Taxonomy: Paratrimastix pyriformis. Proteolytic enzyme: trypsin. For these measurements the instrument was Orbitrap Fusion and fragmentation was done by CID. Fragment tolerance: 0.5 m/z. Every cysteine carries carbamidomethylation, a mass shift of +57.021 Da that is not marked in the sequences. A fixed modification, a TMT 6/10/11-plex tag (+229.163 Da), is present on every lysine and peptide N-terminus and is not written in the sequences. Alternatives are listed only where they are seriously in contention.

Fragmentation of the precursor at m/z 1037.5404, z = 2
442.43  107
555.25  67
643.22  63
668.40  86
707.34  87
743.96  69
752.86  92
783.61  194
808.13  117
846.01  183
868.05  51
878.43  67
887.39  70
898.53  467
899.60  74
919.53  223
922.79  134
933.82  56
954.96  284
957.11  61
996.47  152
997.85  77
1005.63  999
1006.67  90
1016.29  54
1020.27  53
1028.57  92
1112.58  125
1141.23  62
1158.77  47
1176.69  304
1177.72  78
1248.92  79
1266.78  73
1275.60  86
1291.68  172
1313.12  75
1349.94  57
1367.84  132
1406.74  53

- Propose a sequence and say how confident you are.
  VLLIDDGPTLTHGEM[Oxidation]AF (prob. 99%)

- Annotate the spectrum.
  {"y6": 707.34, "y11": 1176.69, "y12": 1291.68, "y13": 1406.74, "b2": 442.43, "b3": 555.25, "b4": 668.40, "b5": 783.61, "b6": 898.53, "b10": 1266.78, "b11": 1367.84, "b14(2+)": 846.01, "b15(2+)": 919.53, "b16(2+)": 954.96, "y11-18": 1158.77, "b10-18": 1248.92, "b11-18": 1349.94, "y15-18(2+) or y7": 808.13, "precursor-18(2+)": 1028.57, "b6 iso1": 899.60, "y11 iso1": 1177.72}

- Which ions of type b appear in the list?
  b2, b3, b4, b5, b6, b10, b11, b14, b15 and b16.

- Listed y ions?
  y6, y11, y12 and y13.